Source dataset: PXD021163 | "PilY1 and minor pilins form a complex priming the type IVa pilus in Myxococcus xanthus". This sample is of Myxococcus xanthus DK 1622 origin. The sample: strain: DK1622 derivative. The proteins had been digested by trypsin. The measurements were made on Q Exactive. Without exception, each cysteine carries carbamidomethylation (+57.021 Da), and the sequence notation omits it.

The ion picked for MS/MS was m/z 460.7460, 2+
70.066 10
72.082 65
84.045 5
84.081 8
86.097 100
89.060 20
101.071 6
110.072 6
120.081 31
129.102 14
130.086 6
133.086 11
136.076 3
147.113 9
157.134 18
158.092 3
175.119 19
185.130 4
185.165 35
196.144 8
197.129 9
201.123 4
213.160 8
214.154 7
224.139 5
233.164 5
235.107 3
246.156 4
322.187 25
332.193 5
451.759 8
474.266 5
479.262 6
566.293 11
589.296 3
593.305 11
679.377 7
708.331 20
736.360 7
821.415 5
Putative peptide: VLDGVDFR
Conf.: 99%
Elemental formula: C41H65N11O13 | Error: +1.2 ppm | Matched intensity: 60% | Backbone bonds with an ion: 5 of 7 | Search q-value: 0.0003 | Measured neutral mass: 919.477 Da
Identified fragments:
175.119	y1
322.187	y2
593.305	y5
708.331	y6
821.415	y7
213.160	b2
158.092	y1-NH3
185.165	a2
72.082	Imm-V
86.097	Imm-L/I
120.081	Imm-F